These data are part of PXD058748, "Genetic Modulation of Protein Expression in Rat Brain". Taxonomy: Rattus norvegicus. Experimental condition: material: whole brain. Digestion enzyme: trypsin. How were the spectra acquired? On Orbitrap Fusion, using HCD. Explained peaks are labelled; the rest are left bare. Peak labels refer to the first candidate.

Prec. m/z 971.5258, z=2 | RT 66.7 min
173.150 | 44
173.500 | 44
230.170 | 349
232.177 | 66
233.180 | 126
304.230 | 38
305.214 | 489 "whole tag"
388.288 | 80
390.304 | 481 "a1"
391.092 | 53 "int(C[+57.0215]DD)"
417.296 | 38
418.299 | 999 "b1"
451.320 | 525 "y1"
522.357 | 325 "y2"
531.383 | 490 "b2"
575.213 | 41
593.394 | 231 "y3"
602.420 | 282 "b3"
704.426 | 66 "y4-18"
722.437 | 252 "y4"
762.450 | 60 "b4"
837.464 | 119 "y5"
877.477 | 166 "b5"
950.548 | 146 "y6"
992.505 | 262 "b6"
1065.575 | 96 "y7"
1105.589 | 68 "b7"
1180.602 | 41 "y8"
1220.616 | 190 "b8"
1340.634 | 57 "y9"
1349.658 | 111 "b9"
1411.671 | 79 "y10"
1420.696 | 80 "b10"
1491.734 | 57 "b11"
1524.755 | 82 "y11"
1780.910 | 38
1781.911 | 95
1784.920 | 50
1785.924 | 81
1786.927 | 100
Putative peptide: [+304.2071]-ILAC[+57.0215]DDLDEAAK[+304.2071]
Assignment confidence: very high, 99%
Chemical formula: C71[13C]14H142N16[15N]4O28S | Calculated monoisotopic mass: 1941.0374 Da | Bonds covered: 11 of 11 | Protein's organism: Rattus norvegicus | Observed mass: 1941.037 Da | Residues whose order the peaks leave open: none